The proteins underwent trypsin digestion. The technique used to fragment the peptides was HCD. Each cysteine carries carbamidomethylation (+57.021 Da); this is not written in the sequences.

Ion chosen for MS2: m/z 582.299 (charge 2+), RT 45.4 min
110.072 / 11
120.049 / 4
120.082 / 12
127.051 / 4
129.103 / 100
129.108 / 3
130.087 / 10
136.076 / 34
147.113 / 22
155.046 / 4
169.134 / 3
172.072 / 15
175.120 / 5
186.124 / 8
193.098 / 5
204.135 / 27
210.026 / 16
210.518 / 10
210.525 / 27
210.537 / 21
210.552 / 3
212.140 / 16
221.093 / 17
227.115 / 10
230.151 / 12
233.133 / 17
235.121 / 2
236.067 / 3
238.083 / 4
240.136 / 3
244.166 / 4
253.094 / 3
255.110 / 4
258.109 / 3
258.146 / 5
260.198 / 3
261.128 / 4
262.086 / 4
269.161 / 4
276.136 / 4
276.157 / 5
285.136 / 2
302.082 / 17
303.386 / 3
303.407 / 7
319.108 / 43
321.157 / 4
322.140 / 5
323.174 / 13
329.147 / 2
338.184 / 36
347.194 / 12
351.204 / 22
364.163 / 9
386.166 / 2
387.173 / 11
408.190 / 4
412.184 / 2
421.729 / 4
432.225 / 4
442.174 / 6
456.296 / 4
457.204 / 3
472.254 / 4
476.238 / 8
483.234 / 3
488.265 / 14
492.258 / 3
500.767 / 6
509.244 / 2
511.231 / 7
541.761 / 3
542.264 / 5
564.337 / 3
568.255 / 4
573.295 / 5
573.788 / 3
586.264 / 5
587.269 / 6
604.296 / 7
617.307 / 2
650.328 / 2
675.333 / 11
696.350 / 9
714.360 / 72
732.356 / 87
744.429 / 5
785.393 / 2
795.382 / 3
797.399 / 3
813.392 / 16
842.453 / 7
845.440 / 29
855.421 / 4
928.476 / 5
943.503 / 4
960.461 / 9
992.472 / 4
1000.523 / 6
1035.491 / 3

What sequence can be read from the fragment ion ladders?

With a charge of 2+, the precursor at m/z 582.299 amounts to 1162.583 Da as a neutral molecule.

y ladder, starting at 19.018 for water plus a proton, read from the C-terminus:
y1 147.113: +128.095 = K
y2 204.135: +57.022 = G
y3 351.204: +147.069 = F
y4 488.265: +137.061 = H
y5 617.307: +129.042 = E
y6 714.360: +97.053 = P
y7 842.453: +128.093 = K
y8 943.503: +101.050 = T
y9 1000.523: +57.020 = G
Subtracting the last y ion from MH+: 163.07 = Y

b series, N-terminal residue first, counted from a proton (1.007):
b2 221.093: +220.086 = a gap that could be G + Y
b3 322.140: +101.047 = T
b(n) 813.392: +491.252 = a stretch of undetermined residues
b(n) 960.461: +147.069 = F
From the last b ion up to MH+ less water: 185.12 = a gap that could be G + K

We match the spectrum to YGTKPEHFGK, calculated mass 1162.577 Da.

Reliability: almost certain
Annotation:
129.10 y1-18
714.36 y6
136.08 immonium Y
204.14 y2
351.20 y3
147.11 y1
221.09 b2
813.39 b7
488.27 y4
120.08 immonium F
110.07 immonium H
130.09 y1-17
364.16 int. PEH
696.35 y6-18
960.46 b8
186.12 y2-18
842.45 y7
511.23 int. PEHF
1000.52 y9
500.77 y9^2+
322.14 b3
573.30 prec-18^2+
193.10 a2
432.23 b4-18
943.50 y8
472.25 y8^2+
568.26 int. PEHFG
421.73 y7^2+
795.38 b7-18
573.79 prec-17^2+
492.26 int. KPEH
617.31 y5
785.39 a7
509.24 b9^2+